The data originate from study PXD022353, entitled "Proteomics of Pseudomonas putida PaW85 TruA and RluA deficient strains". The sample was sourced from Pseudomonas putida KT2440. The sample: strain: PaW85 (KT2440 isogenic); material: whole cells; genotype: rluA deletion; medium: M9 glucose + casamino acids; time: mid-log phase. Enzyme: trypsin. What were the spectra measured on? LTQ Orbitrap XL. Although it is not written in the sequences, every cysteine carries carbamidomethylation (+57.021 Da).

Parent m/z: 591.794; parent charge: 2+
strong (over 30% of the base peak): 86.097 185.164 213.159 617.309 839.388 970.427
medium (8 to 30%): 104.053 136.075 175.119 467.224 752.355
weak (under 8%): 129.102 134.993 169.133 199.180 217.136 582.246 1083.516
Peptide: VLMSGLDYER (near certain)
Formula: C51H83N13O17S
Monoisotopic mass: 1181.5751 Da
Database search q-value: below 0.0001
Source protein: Isovaleryl-CoA dehydrogenase, mitochondrial (ivd, Q88FM5)
Position in protein: 239-248
Taxon: Pseudomonas putida
Measured neutral mass: 1181.573 Da
Order not fixed by the main ion series: G5-L6, Y8-E9
Explained peaks: 175.119 (y1), 467.224 (y3), 582.246 (y4), 752.355 (y6), 839.388 (y7), 970.427 (y8), 1083.516 (y9), 213.159 (b2), 185.164 (a2), 86.097 (immonium L/I), 104.053 (immonium M), 136.075 (immonium Y)